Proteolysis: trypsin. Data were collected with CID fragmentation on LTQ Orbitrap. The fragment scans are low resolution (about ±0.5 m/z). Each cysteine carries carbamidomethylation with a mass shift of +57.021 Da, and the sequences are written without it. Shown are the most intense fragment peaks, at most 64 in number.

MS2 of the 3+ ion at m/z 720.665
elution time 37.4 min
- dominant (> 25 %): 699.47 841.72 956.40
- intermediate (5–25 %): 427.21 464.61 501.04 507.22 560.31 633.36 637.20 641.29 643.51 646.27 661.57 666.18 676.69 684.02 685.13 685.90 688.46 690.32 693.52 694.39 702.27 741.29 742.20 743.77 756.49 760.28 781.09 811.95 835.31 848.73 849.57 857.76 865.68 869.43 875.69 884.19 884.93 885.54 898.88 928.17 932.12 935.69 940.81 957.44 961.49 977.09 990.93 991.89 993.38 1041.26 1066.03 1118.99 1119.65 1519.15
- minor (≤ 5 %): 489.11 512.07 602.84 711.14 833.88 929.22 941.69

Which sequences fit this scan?
M[Oxidation]DKM[Oxidation]GADFLYSLDTLHDR - confident, 99%

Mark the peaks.
427.21 = y3+, 464.61 = b8++, 560.31 = y9++, 602.84 = b10++, 637.20 = b11-H2O++, 641.29 = y5+, 646.27 = b11++, 666.18 = b6+, 690.32 = y11++, 756.49 = y6+, 760.28 = b13++, 781.09 = b7+, 811.95 = y14++, 869.43 = y7+, 885.54 = y15++, 928.17 = b8+, 929.22 = b8+ M+1, 935.69 = b16++, 956.40 = y8+, 957.44 = y8+ M+1, 993.38 = b17++, 1041.26 = b9+, 1119.65 = y9+